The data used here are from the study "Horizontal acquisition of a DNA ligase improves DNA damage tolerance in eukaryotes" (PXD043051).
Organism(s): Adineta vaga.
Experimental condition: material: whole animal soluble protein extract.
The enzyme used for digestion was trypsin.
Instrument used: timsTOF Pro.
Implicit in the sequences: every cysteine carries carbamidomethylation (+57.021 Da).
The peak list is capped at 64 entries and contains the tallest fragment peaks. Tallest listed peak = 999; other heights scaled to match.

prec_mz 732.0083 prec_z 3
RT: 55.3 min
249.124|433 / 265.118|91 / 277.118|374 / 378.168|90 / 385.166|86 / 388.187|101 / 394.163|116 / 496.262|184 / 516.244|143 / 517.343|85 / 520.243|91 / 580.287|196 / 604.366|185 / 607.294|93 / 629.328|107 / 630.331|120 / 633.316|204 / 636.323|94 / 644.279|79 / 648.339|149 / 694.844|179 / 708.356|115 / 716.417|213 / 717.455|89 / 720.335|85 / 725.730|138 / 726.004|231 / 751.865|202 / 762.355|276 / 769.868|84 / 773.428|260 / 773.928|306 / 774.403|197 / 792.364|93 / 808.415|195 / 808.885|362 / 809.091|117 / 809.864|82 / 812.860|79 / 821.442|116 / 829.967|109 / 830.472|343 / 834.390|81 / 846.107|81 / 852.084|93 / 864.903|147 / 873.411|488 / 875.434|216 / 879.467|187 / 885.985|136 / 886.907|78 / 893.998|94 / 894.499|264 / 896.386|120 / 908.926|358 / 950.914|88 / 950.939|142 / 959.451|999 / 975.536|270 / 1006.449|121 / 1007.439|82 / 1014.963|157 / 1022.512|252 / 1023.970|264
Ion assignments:
959.45 → y17²⁺
873.41 → y15²⁺
249.12 → a2
277.12 → b2
808.89 → y14²⁺
908.93 → y16²⁺
762.36 → y6
1023.97 → y18²⁺
1022.51 → y8
726.00 → prec-H2O³⁺
875.43 → y7
633.32 → y5
751.87 → y13²⁺
580.29 → y9²⁺
496.26 → y4
694.84 → y12²⁺
1014.96 → y18-H2O²⁺
864.90 → y15-NH3²⁺
950.94 → y17-NH3²⁺
607.29 → y10-NH3²⁺
378.17 → b3
950.91 → b17²⁺
Proposed sequence: FETAENNGTAHFLEHMAFK, 99%
Formula: C98H140N26O30S
Calculated mass: 2192.9949 Da
Bond coverage: 14 of 18
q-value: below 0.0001
Precursor neutral mass: 2193.003 Da
Stretches of unproven order: G8-A10, M16-A17, F18-K19